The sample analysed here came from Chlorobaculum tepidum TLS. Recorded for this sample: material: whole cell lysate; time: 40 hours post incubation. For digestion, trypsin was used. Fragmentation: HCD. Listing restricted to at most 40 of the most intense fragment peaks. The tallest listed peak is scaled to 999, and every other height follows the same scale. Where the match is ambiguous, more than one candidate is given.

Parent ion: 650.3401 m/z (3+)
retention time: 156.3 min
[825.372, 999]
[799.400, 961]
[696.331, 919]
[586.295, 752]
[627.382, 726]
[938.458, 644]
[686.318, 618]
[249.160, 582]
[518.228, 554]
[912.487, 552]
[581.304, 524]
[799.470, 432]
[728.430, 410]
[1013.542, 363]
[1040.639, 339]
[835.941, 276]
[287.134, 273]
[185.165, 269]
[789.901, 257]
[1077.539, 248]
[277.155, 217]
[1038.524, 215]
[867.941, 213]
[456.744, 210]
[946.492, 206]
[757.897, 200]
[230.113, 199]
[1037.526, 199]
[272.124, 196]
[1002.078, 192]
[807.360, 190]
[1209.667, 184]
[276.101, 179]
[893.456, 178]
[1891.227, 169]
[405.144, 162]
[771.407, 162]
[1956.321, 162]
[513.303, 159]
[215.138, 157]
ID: M[+15.9949]QEIPAILVLEN[+0.9840]GSVYR
P(correct): 99%
Molecular formula: C86H141N21O28S
Monoisotopic mass: 1947.9976 Da
Error: +0.5 ppm
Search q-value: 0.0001
From protein: Carbamoyl phosphate synthase small chain (carA, Q8KGA2)
Measured neutral mass: 1947.998 Da
Residues whose order the peaks leave open: M1-Q2, P5-A6, G13-R17
Explained peaks: 581.304 [y5], 696.331 [y6], 825.372 [y7], 938.458 [y8], 1037.526 [y9], 276.101 [b2], 405.144 [b3], 518.228 [b4], 686.318 [b6], 799.400 [b7], 912.487 [b8], 807.360 [y7-H2O], 771.407 [a7], 1038.524 [y9+i]